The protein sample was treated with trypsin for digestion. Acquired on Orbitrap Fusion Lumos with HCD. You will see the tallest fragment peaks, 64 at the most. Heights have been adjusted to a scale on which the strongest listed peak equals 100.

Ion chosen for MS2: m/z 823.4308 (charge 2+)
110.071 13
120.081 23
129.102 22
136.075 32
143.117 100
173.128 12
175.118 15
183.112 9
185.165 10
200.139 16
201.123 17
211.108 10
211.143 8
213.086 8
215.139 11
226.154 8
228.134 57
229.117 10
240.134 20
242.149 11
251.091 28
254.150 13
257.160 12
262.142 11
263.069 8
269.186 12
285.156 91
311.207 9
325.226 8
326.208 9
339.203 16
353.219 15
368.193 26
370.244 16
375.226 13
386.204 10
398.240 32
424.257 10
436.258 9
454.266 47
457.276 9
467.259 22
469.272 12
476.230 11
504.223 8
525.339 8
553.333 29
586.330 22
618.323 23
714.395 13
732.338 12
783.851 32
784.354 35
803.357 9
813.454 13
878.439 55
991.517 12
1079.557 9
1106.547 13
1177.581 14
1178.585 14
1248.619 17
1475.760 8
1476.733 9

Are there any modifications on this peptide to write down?
Yes, this peptide carries carbamidomethylation on the N-terminus.

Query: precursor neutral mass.
The m/z less the proton mass (1.00728), all multiplied by 2, is 1644.847 Da.

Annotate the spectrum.
262.142 = y2 +DK, 375.226 = y3 +I, 618.323 = y5 +GW, 878.439 = y7 +PY, 991.517 = y8 +L, 1106.547 = y9 +D, 1177.581 = y10 +A, 1248.619 = y11 +A, 1475.760 = y14 +GGI, 228.134 = b2 +(+57.02)-IG, 285.156 = b3 +G, 398.240 = b4 +I, 469.272 = b5 +A, 129.102 = y1-H2O, 143.117 = a1, 200.139 = a2, 257.160 = a3, 370.244 = a4, 201.123 = internal-DL-CO, 211.143 = internal-LP, 229.117 = internal-DL, 242.149 = internal-GIA, 504.223 = internal-PYGW, 732.338 = internal-PYGWID, 136.075 = imm Y, 1178.585 = y10 isotope

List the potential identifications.
1. (+57.02)-IGGIAADLPYGWIDK (0.85)

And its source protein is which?
NAD(P)H-quinone oxidoreductase subunit H, chloroplastic (ndhH, P56753), residues 160 to 174.

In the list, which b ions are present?
b2, b3, b4 and b5.